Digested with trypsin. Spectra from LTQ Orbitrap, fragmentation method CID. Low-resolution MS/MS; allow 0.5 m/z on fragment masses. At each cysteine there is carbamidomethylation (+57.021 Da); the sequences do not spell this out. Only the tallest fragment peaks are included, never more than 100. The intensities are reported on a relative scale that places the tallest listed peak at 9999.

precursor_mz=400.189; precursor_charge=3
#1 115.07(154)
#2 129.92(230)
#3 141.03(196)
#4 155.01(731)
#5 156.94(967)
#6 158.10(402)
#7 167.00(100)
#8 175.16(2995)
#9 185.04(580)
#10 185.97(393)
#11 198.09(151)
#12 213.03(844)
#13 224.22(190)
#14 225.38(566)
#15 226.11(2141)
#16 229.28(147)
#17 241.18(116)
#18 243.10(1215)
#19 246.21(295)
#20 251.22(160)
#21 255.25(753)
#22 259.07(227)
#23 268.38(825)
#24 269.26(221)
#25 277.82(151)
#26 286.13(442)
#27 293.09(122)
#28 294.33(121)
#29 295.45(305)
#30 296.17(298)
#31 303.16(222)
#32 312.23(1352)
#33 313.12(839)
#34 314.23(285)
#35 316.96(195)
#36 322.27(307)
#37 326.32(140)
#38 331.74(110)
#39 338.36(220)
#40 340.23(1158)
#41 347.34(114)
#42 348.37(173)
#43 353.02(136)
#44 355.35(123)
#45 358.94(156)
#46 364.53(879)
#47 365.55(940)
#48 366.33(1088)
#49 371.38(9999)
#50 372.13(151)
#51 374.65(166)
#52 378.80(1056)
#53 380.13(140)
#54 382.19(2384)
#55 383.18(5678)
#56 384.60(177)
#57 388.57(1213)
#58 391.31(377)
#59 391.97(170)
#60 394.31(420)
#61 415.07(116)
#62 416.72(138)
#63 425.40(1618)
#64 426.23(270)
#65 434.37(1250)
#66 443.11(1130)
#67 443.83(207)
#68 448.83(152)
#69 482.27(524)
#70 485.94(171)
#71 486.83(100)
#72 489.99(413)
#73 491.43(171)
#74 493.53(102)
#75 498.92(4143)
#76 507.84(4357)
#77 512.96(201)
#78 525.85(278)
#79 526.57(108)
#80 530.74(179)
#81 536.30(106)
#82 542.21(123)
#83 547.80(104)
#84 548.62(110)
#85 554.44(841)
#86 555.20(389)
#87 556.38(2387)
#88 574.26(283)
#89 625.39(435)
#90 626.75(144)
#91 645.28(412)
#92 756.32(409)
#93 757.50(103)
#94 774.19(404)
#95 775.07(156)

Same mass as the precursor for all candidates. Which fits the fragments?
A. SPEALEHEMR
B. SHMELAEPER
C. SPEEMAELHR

The answer is C. Per candidate, the matched b and y ions number 8 for A, 6 for B and 20 for C.

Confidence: 99%
Assignments:
mz,ion
175.16,y1
185.04,b2
286.13,a3
312.23,y2
371.38,y9³⁺
378.80,y6²⁺ or b7-H2O²⁺
425.40,y3
426.23,y3 iso1
434.37,y7-H2O²⁺
443.11,b4 or y7²⁺
498.92,y8-H2O²⁺
507.84,y8²⁺
512.96,b9²⁺
554.44,y4
556.38,y9²⁺
574.26,b5
625.39,y5
645.28,b6